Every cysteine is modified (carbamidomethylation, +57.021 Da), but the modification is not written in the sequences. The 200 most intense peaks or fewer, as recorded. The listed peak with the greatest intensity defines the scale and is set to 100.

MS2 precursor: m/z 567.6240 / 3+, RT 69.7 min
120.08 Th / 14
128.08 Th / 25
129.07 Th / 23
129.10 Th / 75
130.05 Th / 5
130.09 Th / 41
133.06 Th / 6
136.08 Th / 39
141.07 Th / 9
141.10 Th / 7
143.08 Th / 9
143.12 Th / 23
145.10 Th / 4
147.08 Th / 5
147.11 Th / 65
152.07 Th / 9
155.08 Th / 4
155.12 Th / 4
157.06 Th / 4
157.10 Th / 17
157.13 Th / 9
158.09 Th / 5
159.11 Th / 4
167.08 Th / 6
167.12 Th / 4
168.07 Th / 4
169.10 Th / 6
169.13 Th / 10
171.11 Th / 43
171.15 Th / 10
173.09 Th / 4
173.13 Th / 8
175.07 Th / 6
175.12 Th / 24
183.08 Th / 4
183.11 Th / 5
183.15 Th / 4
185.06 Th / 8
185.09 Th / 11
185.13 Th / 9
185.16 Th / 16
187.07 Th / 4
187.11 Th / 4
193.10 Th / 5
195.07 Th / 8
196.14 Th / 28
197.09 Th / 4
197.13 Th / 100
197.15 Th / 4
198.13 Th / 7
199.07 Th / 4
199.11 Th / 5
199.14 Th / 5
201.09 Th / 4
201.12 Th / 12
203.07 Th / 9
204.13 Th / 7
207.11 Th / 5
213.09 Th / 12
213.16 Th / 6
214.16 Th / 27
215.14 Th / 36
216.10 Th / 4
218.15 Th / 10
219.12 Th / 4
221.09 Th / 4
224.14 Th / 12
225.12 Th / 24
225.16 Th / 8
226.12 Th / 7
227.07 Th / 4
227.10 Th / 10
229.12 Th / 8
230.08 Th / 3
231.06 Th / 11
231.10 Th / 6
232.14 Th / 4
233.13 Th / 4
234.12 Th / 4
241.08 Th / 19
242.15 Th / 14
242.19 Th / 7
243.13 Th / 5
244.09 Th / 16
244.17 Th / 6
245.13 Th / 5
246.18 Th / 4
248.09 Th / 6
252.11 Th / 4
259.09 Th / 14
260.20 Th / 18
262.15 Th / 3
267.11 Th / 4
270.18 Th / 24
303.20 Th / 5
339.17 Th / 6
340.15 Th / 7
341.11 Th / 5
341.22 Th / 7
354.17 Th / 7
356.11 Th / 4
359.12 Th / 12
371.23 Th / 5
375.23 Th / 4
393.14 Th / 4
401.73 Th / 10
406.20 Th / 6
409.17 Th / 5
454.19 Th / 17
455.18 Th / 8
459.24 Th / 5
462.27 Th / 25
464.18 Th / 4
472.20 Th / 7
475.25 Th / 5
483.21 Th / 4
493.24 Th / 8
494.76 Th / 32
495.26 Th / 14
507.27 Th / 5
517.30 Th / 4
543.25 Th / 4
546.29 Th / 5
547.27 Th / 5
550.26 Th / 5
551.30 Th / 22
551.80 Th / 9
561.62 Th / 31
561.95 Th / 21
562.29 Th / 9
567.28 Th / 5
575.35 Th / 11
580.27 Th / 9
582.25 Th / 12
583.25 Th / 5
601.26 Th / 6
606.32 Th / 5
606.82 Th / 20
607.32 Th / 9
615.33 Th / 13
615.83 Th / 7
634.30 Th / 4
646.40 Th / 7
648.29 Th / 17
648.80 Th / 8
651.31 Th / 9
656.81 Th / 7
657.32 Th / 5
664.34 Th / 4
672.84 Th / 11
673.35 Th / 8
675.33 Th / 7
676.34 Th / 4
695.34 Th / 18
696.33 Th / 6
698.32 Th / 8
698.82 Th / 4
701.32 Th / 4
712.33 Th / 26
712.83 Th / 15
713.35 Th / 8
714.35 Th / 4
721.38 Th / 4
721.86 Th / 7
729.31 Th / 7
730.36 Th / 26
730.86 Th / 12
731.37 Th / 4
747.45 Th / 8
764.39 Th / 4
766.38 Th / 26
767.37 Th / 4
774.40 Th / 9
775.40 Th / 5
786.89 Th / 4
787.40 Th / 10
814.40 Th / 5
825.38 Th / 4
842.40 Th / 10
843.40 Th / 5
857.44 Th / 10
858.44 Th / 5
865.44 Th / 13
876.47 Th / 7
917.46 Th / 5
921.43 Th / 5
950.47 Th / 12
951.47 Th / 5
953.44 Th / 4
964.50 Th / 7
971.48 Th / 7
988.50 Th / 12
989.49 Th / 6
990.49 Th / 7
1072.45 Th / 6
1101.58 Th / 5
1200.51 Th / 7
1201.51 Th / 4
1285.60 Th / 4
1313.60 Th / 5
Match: QLDDQIADREEQLK (confident)
Modified residues: none; Molecular formula: C70H117N21O28; Theoretical neutral mass: 1699.8377 Da; Precursor mass error: +7.3 ppm; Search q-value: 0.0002; Protein: Pinin/SDK/MemA protein domain-containing protein (pnn-1, Q95ZQ5); Taxon: Caenorhabditis elegans; Precursor neutral mass: 1699.850 Da; Stretches of unproven order: R9-E10
Peak annotations: 129.10 -> y1-18, 147.11 -> y1, 130.09 -> y1-17, 494.76 -> y8(2+), 561.62 -> precursor-18(3+), 214.16 -> a2, 730.36 -> y12(2+), 766.38 -> b7-18, 712.33 -> b12-18(2+), 225.12 -> b2-17, 551.30 -> y9(2+), 561.95 -> precursor-18(3+) M+1, 606.82 -> y10-17(2+), 260.20 -> y2, 695.34 -> b6-18, 648.29 -> b11-18(2+), 454.19 -> b4-18, 712.83 -> b12-18(2+) M+1, 242.15 -> b2, 495.26 -> y8(2+) M+1, 615.33 -> y10(2+), 730.86 -> y12(2+) M+1, 582.25 -> b5-18, 224.14 -> b2-18, 988.50 -> y8, 359.12 -> internal DDQ, 672.84 -> y11(2+), 401.73 -> y6(2+), 607.32 -> y10-17(2+) M+1, 551.80 -> y9(2+) M+1, 562.29 -> precursor-18(3+) M+2, 455.18 -> b4-17, 673.35 -> y11(2+) M+1, 713.35 -> b6, 648.80 -> b11-18(2+) M+1, 242.19 -> y2-18, 472.20 -> b4, 340.15 -> b3-17, 971.48 -> y8-17, 696.33 -> b6-17, 339.17 -> b3-18, 1313.60 -> b11, 371.23 -> y3-17, 459.24 -> y7(2+), 606.32 -> y10-18(2+), 767.37 -> b7-18 M+1, 786.89 -> y13(2+), 1285.60 -> a11, 714.35 -> b6 M+1, 543.25 -> internal REEQ, 517.30 -> y4

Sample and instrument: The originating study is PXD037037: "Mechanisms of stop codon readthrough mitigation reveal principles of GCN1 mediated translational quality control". Organisms in this study: Caenorhabditis elegans and Homo sapiens. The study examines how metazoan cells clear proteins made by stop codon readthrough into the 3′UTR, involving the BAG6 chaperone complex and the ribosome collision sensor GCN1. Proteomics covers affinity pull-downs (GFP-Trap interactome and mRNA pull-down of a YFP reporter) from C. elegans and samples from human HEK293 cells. The proteins had been digested by trypsin. Instrument: Q Exactive HF; fragmentation: HCD.